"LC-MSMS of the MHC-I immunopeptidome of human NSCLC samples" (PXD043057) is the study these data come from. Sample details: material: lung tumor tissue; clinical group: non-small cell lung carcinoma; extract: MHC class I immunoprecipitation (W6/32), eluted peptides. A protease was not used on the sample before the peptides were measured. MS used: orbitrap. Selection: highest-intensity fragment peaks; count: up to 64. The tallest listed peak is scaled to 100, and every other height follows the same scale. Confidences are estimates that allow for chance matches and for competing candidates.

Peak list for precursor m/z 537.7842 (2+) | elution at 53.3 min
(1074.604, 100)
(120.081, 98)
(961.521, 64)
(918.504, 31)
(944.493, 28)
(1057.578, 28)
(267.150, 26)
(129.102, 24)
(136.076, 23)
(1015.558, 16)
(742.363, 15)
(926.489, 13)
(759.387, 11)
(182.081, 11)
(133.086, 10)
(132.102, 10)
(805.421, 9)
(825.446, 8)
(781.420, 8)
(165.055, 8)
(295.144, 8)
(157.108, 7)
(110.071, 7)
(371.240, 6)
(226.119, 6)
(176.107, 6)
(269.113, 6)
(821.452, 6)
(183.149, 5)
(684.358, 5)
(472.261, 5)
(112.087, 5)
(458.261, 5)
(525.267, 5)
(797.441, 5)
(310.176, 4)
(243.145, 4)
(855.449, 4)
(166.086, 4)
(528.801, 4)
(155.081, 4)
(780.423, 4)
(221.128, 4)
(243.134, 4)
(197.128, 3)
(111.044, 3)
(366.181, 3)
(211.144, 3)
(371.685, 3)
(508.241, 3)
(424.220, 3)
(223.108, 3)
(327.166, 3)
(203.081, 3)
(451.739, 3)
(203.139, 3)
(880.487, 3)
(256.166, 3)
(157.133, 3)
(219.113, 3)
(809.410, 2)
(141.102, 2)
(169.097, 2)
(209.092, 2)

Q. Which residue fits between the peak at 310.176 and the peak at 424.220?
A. A gap of 114.044 fits asparagine (N), residue mass 114.043.

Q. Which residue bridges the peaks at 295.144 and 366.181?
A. It works out to 71.037, which fits alanine (A) (residue mass 71.037).

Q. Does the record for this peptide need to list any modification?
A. No.

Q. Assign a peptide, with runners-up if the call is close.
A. FFAAITNKY - confident, 99%

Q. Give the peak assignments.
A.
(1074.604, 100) ?
(120.081, 98) imm(F)
(961.521, 64) ?
(918.504, 31) ?
(944.493, 28) ?
(1057.578, 28) ?
(267.150, 26) a2
(129.102, 24) ?
(136.076, 23) imm(Y)
(1015.558, 16) ?
(742.363, 15) ?
(926.489, 13) ?
(759.387, 11) ?
(182.081, 11) y1
(133.086, 10) ?
(132.102, 10) ?
(805.421, 9) ?
(825.446, 8) ?
(781.420, 8) ?
(165.055, 8) ?
(295.144, 8) b2
(157.108, 7) ?
(110.071, 7) ?
(371.240, 6) ?
(226.119, 6) ?
(176.107, 6) ?
(269.113, 6) ?
(821.452, 6) ?
(183.149, 5) ?
(684.358, 5) ?
(472.261, 5) ?
(112.087, 5) ?
(458.261, 5) ?
(525.267, 5) y4
(797.441, 5) ?
(310.176, 4) y2
(243.145, 4) ?
(855.449, 4) ?
(166.086, 4) ?
(528.801, 4) ?
(155.081, 4) ?
(780.423, 4) y7
(221.128, 4) ?
(243.134, 4) ?
(197.128, 3) ?
(111.044, 3) ?
(366.181, 3) b3
(211.144, 3) ?
(371.685, 3) ?
(508.241, 3) y4-NH3
(424.220, 3) y3
(223.108, 3) ?
(327.166, 3) ?
(203.081, 3) ?
(451.739, 3) ?
(203.139, 3) ?
(880.487, 3) ?
(256.166, 3) AAI internal
(157.133, 3) ?
(219.113, 3) ?
(809.410, 2) ?
(141.102, 2) ?
(169.097, 2) ?
(209.092, 2) ?

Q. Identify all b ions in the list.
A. b2 and b3.

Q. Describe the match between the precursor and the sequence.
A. Taking 537.7846 as the calculated m/z, the error equals -0.7 ppm.

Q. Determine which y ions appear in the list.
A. y1, y2, y3, y4 and y7.